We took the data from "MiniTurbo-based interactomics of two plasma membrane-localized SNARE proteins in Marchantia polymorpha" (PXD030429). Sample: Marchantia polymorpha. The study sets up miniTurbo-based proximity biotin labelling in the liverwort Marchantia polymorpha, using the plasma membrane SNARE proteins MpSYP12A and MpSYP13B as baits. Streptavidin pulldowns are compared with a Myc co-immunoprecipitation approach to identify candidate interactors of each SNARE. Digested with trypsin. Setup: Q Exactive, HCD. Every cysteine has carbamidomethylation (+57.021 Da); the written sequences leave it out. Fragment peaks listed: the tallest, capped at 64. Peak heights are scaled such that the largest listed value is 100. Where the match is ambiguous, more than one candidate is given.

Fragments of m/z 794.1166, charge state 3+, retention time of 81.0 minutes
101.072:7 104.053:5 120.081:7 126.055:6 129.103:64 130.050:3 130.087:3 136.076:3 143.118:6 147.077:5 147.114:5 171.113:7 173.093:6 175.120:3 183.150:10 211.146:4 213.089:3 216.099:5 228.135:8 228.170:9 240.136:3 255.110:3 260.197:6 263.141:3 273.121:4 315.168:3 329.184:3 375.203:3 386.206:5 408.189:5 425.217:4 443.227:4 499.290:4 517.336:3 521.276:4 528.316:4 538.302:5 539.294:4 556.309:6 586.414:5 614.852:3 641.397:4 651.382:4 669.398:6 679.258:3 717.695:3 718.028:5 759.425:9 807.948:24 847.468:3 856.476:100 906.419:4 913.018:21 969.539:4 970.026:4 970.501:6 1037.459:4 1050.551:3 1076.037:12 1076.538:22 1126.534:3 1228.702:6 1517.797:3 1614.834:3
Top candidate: GLGSQILPPPIEKSDFDKVIAR [almost certain, 99%]
Modified residues: none | Calculated monoisotopic mass: 2379.3162 Da | Backbone bonds with an ion: 11 of 21 | Source protein: Vesicle-fusing ATPase (AXG93_1847s1450, A0A176VH70) | Location: 784-805
Matched peaks:
856.476  y15 2+
807.948  y14 2+
913.018  y16 2+
183.150  int(LP-CO)
759.425  y13 2+
228.170  int(KV)
228.135  b3
101.072  imm(Q)
120.081  imm(F)
171.113  b2
143.118  a2
556.309  b6
669.398  b7
538.302  b6-H2O
386.206  int(LGSQ)
586.414  y5
216.099  int(SQ)
211.146  int(LP)
443.227  b5
273.121  int(GSQ)
425.217  b5-H2O
641.397  a7
651.382  b7-H2O
528.316  a6
329.184  int(SQI)
175.120  y1
847.468  y15-H2O 2+
1050.551  y9
315.168  b4
255.110  int(GSQ-H2O)